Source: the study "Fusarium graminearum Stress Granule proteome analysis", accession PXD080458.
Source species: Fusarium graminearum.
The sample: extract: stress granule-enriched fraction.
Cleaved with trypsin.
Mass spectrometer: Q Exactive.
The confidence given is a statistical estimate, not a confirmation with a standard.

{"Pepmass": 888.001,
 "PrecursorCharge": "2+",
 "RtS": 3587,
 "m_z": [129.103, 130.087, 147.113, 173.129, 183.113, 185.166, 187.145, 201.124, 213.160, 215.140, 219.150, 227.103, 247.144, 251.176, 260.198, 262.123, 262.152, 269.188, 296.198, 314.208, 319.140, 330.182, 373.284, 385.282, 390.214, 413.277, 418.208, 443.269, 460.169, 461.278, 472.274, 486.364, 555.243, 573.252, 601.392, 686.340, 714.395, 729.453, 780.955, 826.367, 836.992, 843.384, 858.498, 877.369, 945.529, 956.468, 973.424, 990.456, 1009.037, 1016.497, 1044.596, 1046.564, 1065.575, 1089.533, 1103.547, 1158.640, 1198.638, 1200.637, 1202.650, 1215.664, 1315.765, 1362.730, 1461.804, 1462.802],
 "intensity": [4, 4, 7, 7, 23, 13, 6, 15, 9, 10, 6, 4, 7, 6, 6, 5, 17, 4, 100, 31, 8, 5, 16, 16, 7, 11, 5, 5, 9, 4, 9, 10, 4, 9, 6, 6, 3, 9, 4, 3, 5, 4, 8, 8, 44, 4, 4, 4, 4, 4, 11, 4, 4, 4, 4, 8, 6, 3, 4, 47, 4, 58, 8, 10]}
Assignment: VTLVFGNVSEQDILLK (99%)
Mods: none; Molecular formula: C81H135N19O25; Monoisotopic mass: 1773.9877 Da; Share of listed intensity explained: 78%; Backbone bonds with an ion: 14 of 15; Organism: Gibberella zeae; Precursor neutral mass: 1773.987 Da
Annotation:
129.103 y1-18
130.087 y1-17
147.113 y1
173.129 a2
183.113 b2-18
185.166 int. LV-28
187.145 int. TL-28
201.124 b2
213.160 int. LV
215.140 int. TL
219.150 int. VF-28
247.144 int. VF
260.198 y2
296.198 b3-18
314.208 b3
319.140 int. FGN
373.284 y3
385.282 a4
413.277 b4
418.208 int. VFGN
460.169 int. SEQD
461.278 int. TLVF
486.364 y4
601.392 y5
729.453 y6
858.498 y7
945.529 y8
1044.596 y9
1046.564 b10
1158.640 y10
1198.638 y11-17
1215.664 y11
1362.730 y12
1461.804 y13
1462.802 y13 M+1